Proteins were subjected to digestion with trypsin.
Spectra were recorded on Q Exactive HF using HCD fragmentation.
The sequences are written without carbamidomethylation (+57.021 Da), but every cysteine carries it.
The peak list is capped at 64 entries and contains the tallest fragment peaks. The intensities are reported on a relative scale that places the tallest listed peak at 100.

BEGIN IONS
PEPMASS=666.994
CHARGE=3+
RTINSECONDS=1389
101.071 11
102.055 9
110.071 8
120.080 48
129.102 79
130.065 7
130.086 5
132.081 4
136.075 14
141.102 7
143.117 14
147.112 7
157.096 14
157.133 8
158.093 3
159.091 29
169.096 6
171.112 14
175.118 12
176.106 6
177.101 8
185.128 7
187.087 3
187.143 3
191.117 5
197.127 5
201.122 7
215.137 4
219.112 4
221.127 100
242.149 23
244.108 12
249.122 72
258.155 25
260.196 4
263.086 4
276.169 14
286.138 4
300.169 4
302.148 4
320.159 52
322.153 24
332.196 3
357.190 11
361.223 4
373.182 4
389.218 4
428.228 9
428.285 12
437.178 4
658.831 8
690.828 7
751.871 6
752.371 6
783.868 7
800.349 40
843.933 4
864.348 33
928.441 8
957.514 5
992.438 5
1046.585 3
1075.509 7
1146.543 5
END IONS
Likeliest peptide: TFALWGLAFKPNTDDM[Oxidation]R - 99%
Modifications: oxidation on M16; Monoisotopic mass: 1997.9669 Da; Explained intensity: 72%; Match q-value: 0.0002; Observed mass: 1997.960 Da
Matched peaks: Imm-F = 120.080; internal GL-CO = 143.117; internal AL-CO = 157.133; y1-NH3 = 158.093; Imm-W = 159.091; internal GL = 171.112; y1 = 175.118; internal AL = 185.128; internal FA-CO = 191.117; internal FA = 219.112; a2 = 221.127; internal GLA = 242.149; internal WG = 244.108; b2 = 249.122; y2-CH4SO = 258.155; internal FK = 276.169; internal LW = 300.169; b3-H2O = 302.148; b3 = 320.159; y2 = 322.153; internal FAL = 332.196; internal LWG = 357.190; y3-CH4SO = 373.182; internal GLAF = 389.218; internal ALWG = 428.228; y3 = 437.178; y12-CH4SO^2+ = 658.831; y12^2+ = 690.828; y13-CH4SO^2+ = 751.871; y13-CH4SO^2+ M+1 = 752.371; y13^2+ = 783.868; y7-CH4SO = 800.349; y7 = 864.348; y8-CH4SO = 928.441; y8 = 992.438; y9-CH4SO = 1075.509; y10-CH4SO = 1146.543